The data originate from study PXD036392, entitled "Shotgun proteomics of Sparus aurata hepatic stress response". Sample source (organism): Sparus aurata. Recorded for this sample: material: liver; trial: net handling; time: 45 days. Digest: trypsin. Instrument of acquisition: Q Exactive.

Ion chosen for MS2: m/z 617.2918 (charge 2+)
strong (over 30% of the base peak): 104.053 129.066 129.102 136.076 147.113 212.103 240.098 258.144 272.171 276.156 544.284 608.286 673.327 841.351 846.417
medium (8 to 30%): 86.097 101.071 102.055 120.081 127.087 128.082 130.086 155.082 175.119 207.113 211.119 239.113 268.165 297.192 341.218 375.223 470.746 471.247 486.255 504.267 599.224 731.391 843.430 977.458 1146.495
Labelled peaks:
mz,ion
147.113,y1 +K
276.156,y2 +E
375.223,y3 +V
504.267,y4 +E
731.391,y6 +NL
846.417,y7 +D
977.458,y8 +M
129.102,y1-H2O
130.086,y1-NH3
258.144,y2-H2O
486.255,y4-H2O
239.113,b2-H2O
240.098,b2-NH3
599.224,b5-H2O
841.351,b7-H2O
101.071,a1
608.286,parent-H2O++
471.247,internal LEVE
86.097,immonium L/I
102.055,immonium E
104.053,immonium M
Peptide: QQMDNLEVEK
Reliability: almost certain
Theoretical neutral mass: 1232.5707 Da
Share of listed intensity explained: 52%
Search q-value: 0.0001
Neutral mass: 1232.569 Da
Order not fixed by the main ion series: N5-L6